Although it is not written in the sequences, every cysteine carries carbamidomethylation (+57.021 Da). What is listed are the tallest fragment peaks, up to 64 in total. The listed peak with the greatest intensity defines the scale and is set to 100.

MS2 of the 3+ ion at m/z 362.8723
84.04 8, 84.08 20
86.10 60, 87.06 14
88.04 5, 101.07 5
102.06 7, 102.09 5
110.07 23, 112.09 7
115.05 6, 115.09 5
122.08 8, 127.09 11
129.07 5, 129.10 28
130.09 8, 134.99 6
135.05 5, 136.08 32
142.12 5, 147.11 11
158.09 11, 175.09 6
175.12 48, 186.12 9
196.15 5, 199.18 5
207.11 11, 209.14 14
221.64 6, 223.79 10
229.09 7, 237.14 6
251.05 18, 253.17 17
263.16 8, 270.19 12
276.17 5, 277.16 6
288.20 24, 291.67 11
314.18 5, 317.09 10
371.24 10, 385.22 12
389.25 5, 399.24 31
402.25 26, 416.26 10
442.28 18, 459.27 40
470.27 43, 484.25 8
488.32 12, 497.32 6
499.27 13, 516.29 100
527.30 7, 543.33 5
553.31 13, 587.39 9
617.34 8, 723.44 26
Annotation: 516.29 (y5), 86.10 (L/I immonium), 175.12 (y1), 470.27 (b4), 459.27 (y4), 399.24 (b3), 402.25 (y3), 288.20 (y2), 253.17 (b2-NH3), 87.06 (N immonium), 553.31 (b5-H2O), 385.22 (y3-NH3), 270.19 (b2), 158.09 (y1-NH3), 127.09 (b2-NH3^2+), 371.24 (a3), 84.04 (E-H2O immonium), 617.34 (y6), 112.09 (R-NH3 immonium), 229.09 (internal GGN), 102.06 (E immonium), 115.05 (internal GG)
Likeliest peptide: IREATGGNLR [99%]
Molecular formula: C44H79N17O15
Calculated monoisotopic mass: 1085.5942 Da
Mass error: +0.8 ppm
Matched intensity: 55%
Protein match: Long-chain-fatty-acid--CoA ligase 4 (FAA4, P47912)
Location: 415-424
Protein's organism: Saccharomyces cerevisiae
Precursor neutral mass: 1085.595 Da

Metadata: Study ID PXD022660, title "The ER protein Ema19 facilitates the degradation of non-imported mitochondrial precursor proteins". The study's record names Chlamydomonas reinhardtii and Saccharomyces cerevisiae. Sample details: material: cell lysate; medium: full medium with 2% glucose; extract: GFP-Trap co-immunoprecipitation, on-bead tryptic digest. The proteins had been digested by trypsin. The peptides were measured on Q Exactive HF. Charge deconvolution was applied to those fragments whose charge was readable.